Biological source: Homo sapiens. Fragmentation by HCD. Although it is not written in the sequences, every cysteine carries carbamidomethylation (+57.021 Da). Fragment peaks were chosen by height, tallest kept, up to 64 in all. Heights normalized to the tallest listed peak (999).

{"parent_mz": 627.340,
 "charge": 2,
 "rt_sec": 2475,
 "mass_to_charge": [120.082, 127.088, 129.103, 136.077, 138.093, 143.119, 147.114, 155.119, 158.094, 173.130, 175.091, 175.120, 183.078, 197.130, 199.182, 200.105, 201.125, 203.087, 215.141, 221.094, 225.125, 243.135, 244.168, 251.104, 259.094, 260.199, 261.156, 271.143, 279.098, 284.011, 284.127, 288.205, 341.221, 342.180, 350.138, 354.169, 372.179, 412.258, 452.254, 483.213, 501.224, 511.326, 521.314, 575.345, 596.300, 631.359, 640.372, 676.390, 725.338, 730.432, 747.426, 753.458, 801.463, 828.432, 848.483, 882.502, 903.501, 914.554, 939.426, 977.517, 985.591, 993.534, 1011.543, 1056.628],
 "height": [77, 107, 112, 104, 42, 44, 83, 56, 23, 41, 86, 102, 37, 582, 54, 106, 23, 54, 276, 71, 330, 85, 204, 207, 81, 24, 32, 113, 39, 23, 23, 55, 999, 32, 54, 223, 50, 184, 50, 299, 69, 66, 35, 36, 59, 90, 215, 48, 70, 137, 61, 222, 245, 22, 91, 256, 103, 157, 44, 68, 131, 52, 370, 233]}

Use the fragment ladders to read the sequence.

A precursor at m/z 627.340 with charge 2+ means a neutral mass of 1252.665 Da.

Take water plus a proton (19.018) as the start and read the y series from the C-terminus:
y1 147.114: +128.096 = K
y2 244.168: +97.054 = P
y3 341.221: +97.053 = P
y4 412.258: +71.037 = A
y5 511.326: +99.068 = V
y6 640.372: +129.046 = E
y7 753.458: +113.086 = L/I
y8 882.502: +129.044 = E
y9 1011.543: +129.041 = E
Difference between MH+ and the last y ion: 242.13 = a gap that may be E + L/I, or K + N (this step gives no order)

b series read N-terminus first; origin at a proton (1.007):
b2 243.135: +242.128 = a gap that may be E + L/I, or K + N (this step gives no order)
b3 372.179: +129.044 = E
b4 501.224: +129.045 = E

From these steps alone: [gap 242.128]EELEVAPPK. I and L are not distinguished.

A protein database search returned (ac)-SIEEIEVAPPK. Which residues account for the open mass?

242.128 = (ac)-SI (calculated 242.127)
Total: 1252.655 Da calculated, 1252.665 Da from the precursor.

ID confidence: confident
Fragment annotation:
147.114  y1
244.168  y2
341.221  y3
412.258  y4
511.326  y5
640.372  y6
753.458  y7
882.502  y8
1011.543  y9
243.135  b2
372.179  b3
501.224  b4
129.103  y1-H2O
993.534  y9-H2O
225.125  b2-H2O
354.169  b3-H2O
483.213  b4-H2O
596.300  b5-H2O
725.338  b6-H2O
215.141  a2
259.094  EE internal